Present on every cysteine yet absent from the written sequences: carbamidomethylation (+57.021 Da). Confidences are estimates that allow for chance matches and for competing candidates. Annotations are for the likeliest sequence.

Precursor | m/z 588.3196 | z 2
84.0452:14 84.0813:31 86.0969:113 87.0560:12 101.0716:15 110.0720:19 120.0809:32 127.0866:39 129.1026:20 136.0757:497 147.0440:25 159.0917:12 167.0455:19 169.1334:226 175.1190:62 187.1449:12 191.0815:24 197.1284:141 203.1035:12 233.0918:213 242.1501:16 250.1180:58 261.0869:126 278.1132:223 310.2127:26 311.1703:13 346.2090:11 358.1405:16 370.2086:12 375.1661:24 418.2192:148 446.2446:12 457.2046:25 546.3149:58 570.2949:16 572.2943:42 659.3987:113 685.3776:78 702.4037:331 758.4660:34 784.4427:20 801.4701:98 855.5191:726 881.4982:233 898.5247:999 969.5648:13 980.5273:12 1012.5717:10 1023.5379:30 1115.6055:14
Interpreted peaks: 175.12 y1 +R, 418.22 y3 +GW, 702.40 y5 +LK[+43.0058], 801.47 y6 +V, 898.52 y7 +P, 1012.57 y8 +N, 278.11 b2 +YN, 375.17 b3 +P, 572.29 y4-17, 685.38 y5-17, 784.44 y6-17, 881.50 y7-17, 261.09 b2-17, 358.14 b3-17, 457.20 b4-17, 570.29 b5-17, 250.12 a2, 169.13 int. PV-28, 197.13 int. PV, 310.21 int. PVL, 311.17 int. NPV, 86.10 imm L/I, 87.06 imm N, 136.08 imm Y, 159.09 imm W
Candidates:
#1 YNPVLK[+43.0058]GWR (0.85)
Modifications: carbamylation on K6
Molecular formula: C55H82N16O13
Intensity explained: 70%
Bond coverage: 6 of 8
Neutral mass: 1174.625 Da

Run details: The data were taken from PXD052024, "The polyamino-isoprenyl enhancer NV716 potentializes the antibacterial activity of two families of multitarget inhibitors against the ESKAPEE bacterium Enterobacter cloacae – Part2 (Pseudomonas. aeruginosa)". Sampled organism(s): Pseudomonas aeruginosa BWHPSA046. Experimental condition: strain: PAO1; material: total cell lysate; extract: streptavidin enrichment of desthiobiotin-clicked proteins. The proteins had been digested by trypsin. Acquisition instrument: Q Exactive Plus. Note that fragments of known charge are reported as if singly charged.